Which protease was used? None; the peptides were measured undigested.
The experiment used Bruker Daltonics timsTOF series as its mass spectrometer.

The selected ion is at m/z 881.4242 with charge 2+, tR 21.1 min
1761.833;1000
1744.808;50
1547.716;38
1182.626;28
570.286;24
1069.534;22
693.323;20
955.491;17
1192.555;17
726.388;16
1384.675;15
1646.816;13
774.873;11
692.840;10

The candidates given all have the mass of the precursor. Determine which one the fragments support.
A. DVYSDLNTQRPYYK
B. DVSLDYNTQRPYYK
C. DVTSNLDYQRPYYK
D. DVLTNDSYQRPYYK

The answer is DVYSDLNTQRPYYK, option A. Counting the matched b and y ions gives 10 for A, 8 for B, 5 for C and 5 for D.

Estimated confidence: 99%
Annotation:
570.286 → y4
692.840 → y11 2+
726.388 → y5
955.491 → y7
1069.534 → y8
1182.626 → y9
1192.555 → b10
1384.675 → y11
1547.716 → y12
1646.816 → y13
1761.833 → precursor